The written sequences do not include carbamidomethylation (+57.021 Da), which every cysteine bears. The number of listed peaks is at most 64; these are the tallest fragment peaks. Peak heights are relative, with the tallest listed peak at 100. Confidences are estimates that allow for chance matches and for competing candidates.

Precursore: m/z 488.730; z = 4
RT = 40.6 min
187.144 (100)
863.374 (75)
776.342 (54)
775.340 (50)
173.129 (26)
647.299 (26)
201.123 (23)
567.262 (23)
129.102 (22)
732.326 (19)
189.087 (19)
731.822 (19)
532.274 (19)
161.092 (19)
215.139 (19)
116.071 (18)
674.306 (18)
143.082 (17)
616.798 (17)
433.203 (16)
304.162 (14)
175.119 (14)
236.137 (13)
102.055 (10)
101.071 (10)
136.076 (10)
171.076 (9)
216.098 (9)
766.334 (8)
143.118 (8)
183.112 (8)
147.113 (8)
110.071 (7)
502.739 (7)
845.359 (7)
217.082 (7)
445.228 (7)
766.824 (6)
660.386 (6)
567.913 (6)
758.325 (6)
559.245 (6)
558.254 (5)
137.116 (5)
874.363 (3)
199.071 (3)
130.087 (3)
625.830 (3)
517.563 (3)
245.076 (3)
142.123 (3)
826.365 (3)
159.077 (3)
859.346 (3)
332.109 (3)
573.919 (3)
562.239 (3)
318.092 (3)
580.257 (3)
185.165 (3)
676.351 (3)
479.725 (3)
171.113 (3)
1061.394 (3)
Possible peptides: {"TLSTSDDVEDREN[+0.9840]EKGR": "90%"}
Formula: C76H126N24O36; Protein: Exocyst complex component 4 (EXOC4, Q96A65); Location: 30-46; Protein's organism: Homo sapiens; Precursor neutral mass: 1950.891 Da; Order not shown by the fragments: T1-L2, S3-T4, R11-G16
What each peak is: 102.055: E immonium; 175.119: y1; 187.144: a2; 215.139: b2; 236.137: y4-H2O 2+; 318.092: int SDD; 445.228: y7 2+; 502.739: y8 2+; 558.254: y9-H2O 2+; 567.262: y9 2+; 616.798: y10 2+; 674.306: y11 2+; 731.822: y12 2+; 732.326: y12 2+ iso1; 766.334: y13-H2O 2+; 766.824: y13-NH3 2+; 775.340: y13 2+

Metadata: The sample is from Homo sapiens. Protein cleavage by trypsin. The peptide ions were fragmented by HCD.